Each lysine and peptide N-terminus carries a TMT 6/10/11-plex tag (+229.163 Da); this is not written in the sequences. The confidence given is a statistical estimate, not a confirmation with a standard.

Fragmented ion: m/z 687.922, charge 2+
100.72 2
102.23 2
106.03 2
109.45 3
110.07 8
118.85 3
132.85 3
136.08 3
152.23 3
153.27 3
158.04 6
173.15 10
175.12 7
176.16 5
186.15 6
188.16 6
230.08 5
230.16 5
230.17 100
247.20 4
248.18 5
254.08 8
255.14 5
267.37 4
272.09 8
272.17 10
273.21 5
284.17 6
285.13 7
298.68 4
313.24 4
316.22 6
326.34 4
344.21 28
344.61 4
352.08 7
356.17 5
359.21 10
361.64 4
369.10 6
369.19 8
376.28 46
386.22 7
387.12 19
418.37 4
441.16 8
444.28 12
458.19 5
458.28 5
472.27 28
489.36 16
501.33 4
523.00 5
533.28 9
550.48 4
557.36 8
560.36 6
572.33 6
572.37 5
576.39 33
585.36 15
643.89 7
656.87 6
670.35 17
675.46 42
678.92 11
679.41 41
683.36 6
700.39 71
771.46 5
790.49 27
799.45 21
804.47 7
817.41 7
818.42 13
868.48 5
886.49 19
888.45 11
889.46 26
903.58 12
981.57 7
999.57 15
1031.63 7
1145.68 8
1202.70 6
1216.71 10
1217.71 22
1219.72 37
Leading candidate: NQIDVSLK, probability 99%
Modifications: only the fixed ones
Chemical formula: C55[13C]8H109N13[15N]2O18
Theoretical neutral mass: 1373.8284 Da
Explained intensity: 55%
Source protein: Glomulin, FKBP associated protein (GLMN, A0A8C0RYI4)
Residues: 428-435
Precursor neutral mass: 1373.829 Da
Stretches of unproven order: none
Peak labels:
376.28  y1 +K
489.36  y2 +L
576.39  y3 +S
675.46  y4 +V
790.49  y5 +D
903.58  y6 +I
1031.63  y7 +Q
344.21  b1 +N
472.27  b2 +Q
585.36  b3 +I
700.39  b4 +D
799.45  b5 +V
886.49  b6 +S
999.57  b7 +L
683.36  b4-NH3
868.48  b6-H2O
981.57  b7-H2O
316.22  a1
444.28  a2
557.36  a3
771.46  a5
678.92  precursor-H2O++
679.41  precursor-NH3++
230.17  whole tag

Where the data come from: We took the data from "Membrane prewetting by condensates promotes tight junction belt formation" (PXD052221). The biological material was derived from Canis lupus familiaris. Sample conditions: strain: MDCK-II. Cleaved with trypsin. For these measurements the instrument was Orbitrap Fusion Lumos.